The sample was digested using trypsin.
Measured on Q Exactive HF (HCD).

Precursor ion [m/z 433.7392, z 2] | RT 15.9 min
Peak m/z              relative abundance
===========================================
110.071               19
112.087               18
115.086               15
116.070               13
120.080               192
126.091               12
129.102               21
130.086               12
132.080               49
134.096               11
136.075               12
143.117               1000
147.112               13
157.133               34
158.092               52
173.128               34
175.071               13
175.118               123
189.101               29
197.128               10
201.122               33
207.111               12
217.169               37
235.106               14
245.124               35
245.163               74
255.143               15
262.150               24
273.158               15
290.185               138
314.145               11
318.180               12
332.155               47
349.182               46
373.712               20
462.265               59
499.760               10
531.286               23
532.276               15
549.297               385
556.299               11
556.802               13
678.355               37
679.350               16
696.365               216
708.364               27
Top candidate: [+57.0215]-LFSLSSR, probability 0.85 or something unlisted, probability 0.15
Mods: carbamidomethylation on the N-terminus
Theoretical neutral mass: 865.4658 Da
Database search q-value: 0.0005
Precursor neutral mass: 865.464 Da
Stretches of unproven order: none
Peak annotations:
112.087: imm. R-NH3
120.080: imm. F
143.117: a1
158.092: y1-NH3
173.128: internal SL-CO
175.071: internal SS
175.118: y1
201.122: internal SL
207.111: internal FS-CO
235.106: internal FS
245.124: y2-NH3
262.150: y2
290.185: a2
318.180: b2
332.155: y3-NH3
349.182: y3
462.265: y4
531.286: y5-H2O
532.276: y5-NH3
549.297: y5
678.355: y6-H2O
696.365: y6